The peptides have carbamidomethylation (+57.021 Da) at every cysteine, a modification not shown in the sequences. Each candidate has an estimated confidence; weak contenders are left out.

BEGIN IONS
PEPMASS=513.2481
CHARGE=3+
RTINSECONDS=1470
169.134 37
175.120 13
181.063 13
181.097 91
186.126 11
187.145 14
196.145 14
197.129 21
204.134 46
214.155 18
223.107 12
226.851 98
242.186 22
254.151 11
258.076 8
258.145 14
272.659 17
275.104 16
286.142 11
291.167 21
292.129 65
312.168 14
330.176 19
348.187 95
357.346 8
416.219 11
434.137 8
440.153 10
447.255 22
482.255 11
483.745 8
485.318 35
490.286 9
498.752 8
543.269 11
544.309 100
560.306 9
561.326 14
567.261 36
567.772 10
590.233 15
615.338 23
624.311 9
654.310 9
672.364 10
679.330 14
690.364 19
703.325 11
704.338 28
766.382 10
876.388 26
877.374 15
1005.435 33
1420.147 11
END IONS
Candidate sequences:
- YQIKEGDCPVGSGK (99%)
Mods: only the fixed ones
Elemental formula: C65H104N18O23S
Calculated mass: 1536.7242 Da
Bonds covered: 10 of 13
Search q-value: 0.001
Protein: Thiol proteinase inhibitor (KNG1, A0A5F5PUE2)
Protein positions: 75-88
Observed mass: 1536.722 Da
Stretches of unproven order: Y1-Q2, G6-D7, G13-K14
Peaks accounted for: int PV-CO (169.13); int PV (197.13); y(2) (204.13); int IK (242.19); int PVG (254.15); int KE (258.15); y(6) 2+ (272.66); b(2)-NH3 (275.10); y(3) (291.17); b(2) (292.13); y(4)-H2O (330.18); y(4) (348.19); y(5) (447.26); y(6) (544.31); y(11) 2+ (567.26); y(13)-NH3 2+ (679.33); y(7) (704.34); y(9) (876.39); y(10) (1005.44)

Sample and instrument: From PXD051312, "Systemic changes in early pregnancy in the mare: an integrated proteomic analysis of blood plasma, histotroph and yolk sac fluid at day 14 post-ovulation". Sample from Equus caballus. Plasma lysed in Na2CO3 with inhibitors, sonicated, urea/thiourea denatured, reduced (DTT), alkylated (iodoacetamide), Lys-C/trypsin digested, lipids precipitated with formic acid, desalted; processed in batches of 12; LC-MS/MS on Orbitrap (Exactive Plus / Exploris 480). Sample details: health: non-pregnant; time: day 14 post-ovulation. Digestion of the proteins employed trypsin. Fragmentation | HCD.